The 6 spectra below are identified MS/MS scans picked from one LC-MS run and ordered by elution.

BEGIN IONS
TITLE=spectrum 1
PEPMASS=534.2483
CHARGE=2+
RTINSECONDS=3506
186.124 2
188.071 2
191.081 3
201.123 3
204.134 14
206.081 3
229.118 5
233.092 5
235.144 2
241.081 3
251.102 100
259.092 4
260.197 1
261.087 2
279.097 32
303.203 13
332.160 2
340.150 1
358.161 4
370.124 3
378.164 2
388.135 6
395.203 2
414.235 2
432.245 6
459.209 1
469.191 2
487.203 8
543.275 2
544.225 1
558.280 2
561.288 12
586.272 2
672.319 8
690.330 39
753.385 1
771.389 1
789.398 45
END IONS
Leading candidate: DYVEEEVGK (99%)
Assignments: 204.134 is y2, 303.203 is y3, 432.245 is y4, 561.288 is y5, 690.330 is y6, 789.398 is y7, 395.203 is y7^2, 279.097 is b2, 378.164 is b3, 186.124 is y2-18, 414.235 is y4-18, 543.275 is y5-18, 672.319 is y6-18, 771.389 is y7-18, 261.087 is b2-18, 251.102 is a2, 201.123 is VE-28 internal, 229.118 is VE internal, 241.081 is EE-18 internal, 259.092 is EE internal, 340.150 is VEE-18 internal, 358.161 is VEE internal, 370.124 is EEE-18 internal, 388.135 is EEE internal, 487.203 is VEEE internal

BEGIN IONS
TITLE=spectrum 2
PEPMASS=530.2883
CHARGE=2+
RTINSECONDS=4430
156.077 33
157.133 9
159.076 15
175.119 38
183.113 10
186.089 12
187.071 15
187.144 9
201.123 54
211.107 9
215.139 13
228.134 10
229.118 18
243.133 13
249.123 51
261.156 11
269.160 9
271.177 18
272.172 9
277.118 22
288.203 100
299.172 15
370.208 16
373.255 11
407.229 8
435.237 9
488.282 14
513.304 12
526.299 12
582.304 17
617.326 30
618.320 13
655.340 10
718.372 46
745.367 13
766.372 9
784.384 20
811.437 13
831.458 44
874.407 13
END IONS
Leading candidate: EVLTEDVVR (99%)
Assignments: 175.119 is y1, 373.255 is y3, 488.282 is y4, 617.326 is y5, 718.372 is y6, 831.458 is y7, 229.118 is b2, 407.229 is y7-18^2, 211.107 is b2-18, 201.123 is a2

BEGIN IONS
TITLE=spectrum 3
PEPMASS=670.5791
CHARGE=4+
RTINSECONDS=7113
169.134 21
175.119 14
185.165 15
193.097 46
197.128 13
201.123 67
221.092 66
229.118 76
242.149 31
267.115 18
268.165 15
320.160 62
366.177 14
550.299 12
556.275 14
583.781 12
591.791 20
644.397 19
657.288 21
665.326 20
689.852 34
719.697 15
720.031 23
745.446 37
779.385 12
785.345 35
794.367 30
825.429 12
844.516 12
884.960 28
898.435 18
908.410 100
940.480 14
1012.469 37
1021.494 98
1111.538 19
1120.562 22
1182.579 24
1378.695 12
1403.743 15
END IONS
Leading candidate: VEMYPC(cam)HIASLPVAVNIQC(cam)HANR (99%)
Assignments: 175.119 is y1, 657.288 is y5, 785.345 is y6, 898.435 is y7, 1012.469 is y8, 1111.538 is y9, 556.275 is y9^2, 1182.579 is y10, 591.791 is y10^2, 1378.695 is y12, 689.852 is y12^2, 825.429 is y15^2, 719.697 is y19^3, 229.118 is b2, 201.123 is a2, 169.134 is PV-28 internal, 197.128 is PV internal, 242.149 is IQ internal, 268.165 is PVA internal, 720.031 is y19^3+i

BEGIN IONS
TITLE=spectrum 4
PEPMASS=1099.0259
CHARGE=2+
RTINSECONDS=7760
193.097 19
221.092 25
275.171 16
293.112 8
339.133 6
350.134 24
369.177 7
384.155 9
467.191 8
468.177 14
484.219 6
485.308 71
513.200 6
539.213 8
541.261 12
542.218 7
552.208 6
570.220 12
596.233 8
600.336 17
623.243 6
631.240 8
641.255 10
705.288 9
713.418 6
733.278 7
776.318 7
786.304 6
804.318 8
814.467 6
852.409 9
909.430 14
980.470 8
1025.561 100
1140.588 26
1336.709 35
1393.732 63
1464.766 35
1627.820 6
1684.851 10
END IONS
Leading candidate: GYEYGYAGPVDPNTLDPIGAK (99%)
Assignments: 275.171 is y3, 485.308 is y5, 600.336 is y6, 713.418 is y7, 814.467 is y8, 1025.561 is y10, 1140.588 is y11, 1336.709 is y13, 1393.732 is y14, 1464.766 is y15, 1627.820 is y16, 1684.851 is y17, 221.092 is b2, 350.134 is b3, 513.200 is b4, 570.220 is b5, 733.278 is b6, 804.318 is b7, 980.470 is y19-17^2, 552.208 is b5-18, 786.304 is b7-18, 193.097 is a2, 705.288 is a6, 776.318 is a7, 293.112 is YE internal, 369.177 is GPVD internal, 384.155 is YGY internal, 541.261 is PNTLD internal

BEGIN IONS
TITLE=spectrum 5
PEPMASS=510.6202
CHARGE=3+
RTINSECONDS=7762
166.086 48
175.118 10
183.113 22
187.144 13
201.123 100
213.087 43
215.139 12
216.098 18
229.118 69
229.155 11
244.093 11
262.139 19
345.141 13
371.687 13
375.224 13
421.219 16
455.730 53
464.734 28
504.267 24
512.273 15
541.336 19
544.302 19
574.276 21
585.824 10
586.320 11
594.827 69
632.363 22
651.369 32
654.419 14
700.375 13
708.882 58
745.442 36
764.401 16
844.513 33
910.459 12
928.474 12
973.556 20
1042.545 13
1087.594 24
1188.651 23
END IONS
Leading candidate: IDITNEVLKELDK (99%)
Assignments: 262.139 is y2, 375.224 is y3, 504.267 is y4, 632.363 is y5, 745.442 is y6, 844.513 is y7, 973.556 is y8, 1087.594 is y9, 544.302 is y9^2, 1188.651 is y10, 594.827 is y10^2, 651.369 is y11^2, 708.882 is y12^2, 229.118 is b2, 585.824 is y10-18^2, 586.320 is y10-17^2, 700.375 is y12-17^2, 201.123 is a2, 187.144 is IT-28 internal, 215.139 is IT internal, 216.098 is TN internal, 244.093 is NE internal, 345.141 is TNE internal

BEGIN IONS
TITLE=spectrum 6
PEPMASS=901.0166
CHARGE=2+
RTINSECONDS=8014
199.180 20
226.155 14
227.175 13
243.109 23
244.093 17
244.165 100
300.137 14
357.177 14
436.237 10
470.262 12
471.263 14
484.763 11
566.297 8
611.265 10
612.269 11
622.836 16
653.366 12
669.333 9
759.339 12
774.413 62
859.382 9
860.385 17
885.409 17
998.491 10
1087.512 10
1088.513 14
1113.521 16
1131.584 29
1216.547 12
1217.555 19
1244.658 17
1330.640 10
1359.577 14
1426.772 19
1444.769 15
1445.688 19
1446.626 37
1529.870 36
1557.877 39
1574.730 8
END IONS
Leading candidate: RFEVLEPPYLLSIPK (99%)
Assignments: 244.165 is y2, 774.413 is b6, 436.237 is b7^2, 484.763 is b8^2, 1131.584 is b9, 566.297 is b9^2, 1244.658 is b10, 622.836 is b10^2, 1557.877 is b13, 226.155 is y2-18, 1426.772 is b12-18, 1529.870 is a13, 199.180 is LL-28 internal, 227.175 is LL internal, 471.263 is PPYL internal
Probably mixed in: AGNLSDMDITDEAFFR/2 at m/z 901.40, with 243.109 is b3, 669.333 is y5, 885.409 is y7, 998.491 is y8, 1113.521 is y9, 1446.626 is y12

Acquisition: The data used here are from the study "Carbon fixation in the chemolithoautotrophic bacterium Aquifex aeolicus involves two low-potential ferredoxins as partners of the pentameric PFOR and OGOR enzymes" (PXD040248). Sample source (organism): Aquifex aeolicus. Conditions of this sample: strain: VF5; material: cells; medium: SME mineral medium with thiosulfate under H2/CO2; time: late exponential phase; extract: total protein extract (5% SDS), S-Trap digestion. Digested with trypsin. Tandem mass spectra were obtained on Q Exactive by means of HCD fragmentation.